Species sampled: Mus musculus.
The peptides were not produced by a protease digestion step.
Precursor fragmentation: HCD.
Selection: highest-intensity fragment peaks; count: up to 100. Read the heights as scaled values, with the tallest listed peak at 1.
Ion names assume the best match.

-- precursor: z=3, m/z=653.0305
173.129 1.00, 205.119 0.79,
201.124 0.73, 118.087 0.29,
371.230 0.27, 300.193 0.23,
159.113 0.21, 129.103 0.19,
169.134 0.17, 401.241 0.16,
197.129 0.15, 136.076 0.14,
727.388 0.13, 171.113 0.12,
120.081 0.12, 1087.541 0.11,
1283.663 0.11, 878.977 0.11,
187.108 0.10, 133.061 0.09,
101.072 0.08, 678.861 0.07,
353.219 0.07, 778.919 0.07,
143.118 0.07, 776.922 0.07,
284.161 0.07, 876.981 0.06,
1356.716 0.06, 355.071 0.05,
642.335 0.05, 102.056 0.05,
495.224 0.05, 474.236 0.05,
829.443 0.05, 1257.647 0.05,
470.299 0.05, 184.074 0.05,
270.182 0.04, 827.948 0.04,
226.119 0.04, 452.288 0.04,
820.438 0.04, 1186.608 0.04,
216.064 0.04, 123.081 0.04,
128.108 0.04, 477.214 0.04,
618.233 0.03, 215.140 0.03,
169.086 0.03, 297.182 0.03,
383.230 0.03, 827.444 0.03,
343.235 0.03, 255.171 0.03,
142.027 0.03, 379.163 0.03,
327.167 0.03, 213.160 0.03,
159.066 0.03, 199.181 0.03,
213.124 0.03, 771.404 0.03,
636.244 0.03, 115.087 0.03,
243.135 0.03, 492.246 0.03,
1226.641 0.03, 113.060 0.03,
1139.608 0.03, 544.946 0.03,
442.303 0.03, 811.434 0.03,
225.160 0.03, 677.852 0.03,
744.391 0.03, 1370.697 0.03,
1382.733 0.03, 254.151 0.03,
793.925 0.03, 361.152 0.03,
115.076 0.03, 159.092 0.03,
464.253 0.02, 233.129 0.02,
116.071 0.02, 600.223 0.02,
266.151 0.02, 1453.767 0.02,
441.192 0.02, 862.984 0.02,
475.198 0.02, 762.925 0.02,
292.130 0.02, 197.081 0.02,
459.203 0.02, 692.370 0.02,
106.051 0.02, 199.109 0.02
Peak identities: 118.087 -> y1; 205.119 -> y2; 401.241 -> y4; 744.391 -> y16(2+); 793.925 -> y17(2+); 878.977 -> y19(2+); 201.124 -> b2; 300.193 -> b3; 371.230 -> b4; 470.299 -> b5; 778.919 -> b17(2+); 827.444 -> b18(2+); 876.981 -> b19(2+); 187.108 -> y2-H2O; 383.230 -> y4-H2O; 820.438 -> y18-H2O(2+); 353.219 -> b4-H2O; 452.288 -> b5-H2O; 173.129 -> a2; 343.235 -> a4; 442.303 -> a5; 143.118 -> VA-CO internal; 169.134 -> PV-CO internal; 171.113 -> VA internal; 197.129 -> PV internal; 215.140 -> EI-CO internal; 243.135 -> EI internal; 266.151 -> PVS-H2O internal; 270.182 -> VVA internal; 284.161 -> PVS internal; 102.056 -> immonium E; 827.948 -> b18(2+) M+1
Proposed sequence: TVVAVGSGGKGKSGEIEPVSV (90%)
Formula: C84H145N23O30
Theoretical neutral mass: 1956.0528 Da
Backbone bonds with an ion: 8 of 20
Precursor neutral mass: 1956.070 Da
Residues the ladder does not order: T1-V2, G6-E17